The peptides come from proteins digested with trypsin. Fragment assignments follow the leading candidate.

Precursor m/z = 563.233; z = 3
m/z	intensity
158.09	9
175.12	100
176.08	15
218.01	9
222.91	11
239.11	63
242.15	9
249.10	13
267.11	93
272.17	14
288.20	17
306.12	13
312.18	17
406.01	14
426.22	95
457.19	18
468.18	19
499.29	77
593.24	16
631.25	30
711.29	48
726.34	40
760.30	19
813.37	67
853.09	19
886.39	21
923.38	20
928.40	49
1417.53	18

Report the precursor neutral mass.
(m/z − 1.00728) × 3 = 1686.677 Da.

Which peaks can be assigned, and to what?
- y1-17, 158.09
- y1, 175.12
- a2, 239.11
- b2-18, 249.10
- b2, 267.11
- y2, 312.18
- y3, 426.22
- b5, 468.18
- b6, 631.25
- y12^2+, 711.29
- y5, 726.34
- b7, 760.30
- y6, 813.37
- y7, 928.40

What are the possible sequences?
HESGGYEDSYHNHR (prob. 0.99)

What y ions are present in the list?
y1, y2, y3, y5, y6, y7 and y12.

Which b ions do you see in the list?
b2, b5, b6 and b7.